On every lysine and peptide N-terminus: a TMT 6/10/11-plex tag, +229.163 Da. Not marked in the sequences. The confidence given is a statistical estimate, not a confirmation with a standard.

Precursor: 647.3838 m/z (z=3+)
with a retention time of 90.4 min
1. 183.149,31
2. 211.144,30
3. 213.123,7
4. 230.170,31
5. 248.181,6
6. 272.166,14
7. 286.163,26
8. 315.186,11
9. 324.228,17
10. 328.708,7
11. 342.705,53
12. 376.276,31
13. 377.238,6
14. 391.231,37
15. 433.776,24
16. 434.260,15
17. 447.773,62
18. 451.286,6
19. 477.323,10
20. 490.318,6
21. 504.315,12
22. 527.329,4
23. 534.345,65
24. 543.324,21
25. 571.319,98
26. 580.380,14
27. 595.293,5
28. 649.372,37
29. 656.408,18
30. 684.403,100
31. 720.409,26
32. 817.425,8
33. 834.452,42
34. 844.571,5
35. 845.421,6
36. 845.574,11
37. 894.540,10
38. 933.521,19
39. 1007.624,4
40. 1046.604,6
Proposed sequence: FGHLPLLVNADGTK (prob. 99%)
Elemental formula: C84[13C]8H148N20[15N]2O23 | Calculated monoisotopic mass: 1939.1297 Da | Mass error: -0.1 ppm | Matched intensity: 87% | Order not fixed by the main ion series: none
Ions assigned:
1. 183.149,31 int(LP-28)
2. 211.144,30 int(LP)
3. 213.123,7 none
4. 230.170,31 cleaved tag
5. 248.181,6 none
6. 272.166,14 none
7. 286.163,26 b3^2
8. 315.186,11 none
9. 324.228,17 int(LPL)
10. 328.708,7 none
11. 342.705,53 b4^2
12. 376.276,31 y1
13. 377.238,6 b1
14. 391.231,37 b5^2
15. 433.776,24 none
16. 434.260,15 b2
17. 447.773,62 b6^2
18. 451.286,6 none
19. 477.323,10 y2
20. 490.318,6 none
21. 504.315,12 b7^2
22. 527.329,4 none
23. 534.345,65 y3
24. 543.324,21 a3
25. 571.319,98 b3
26. 580.380,14 none
27. 595.293,5 none
28. 649.372,37 y4
29. 656.408,18 a4
30. 684.403,100 b4
31. 720.409,26 y5
32. 817.425,8 y6-17
33. 834.452,42 y6
34. 844.571,5 none
35. 845.421,6 none
36. 845.574,11 none
37. 894.540,10 b6
38. 933.521,19 y7
39. 1007.624,4 b7
40. 1046.604,6 y8

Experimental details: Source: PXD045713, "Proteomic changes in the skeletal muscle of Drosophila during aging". Origin (species): Drosophila melanogaster. Proteolysis: trypsin. Acquisition: HCD on Orbitrap Fusion.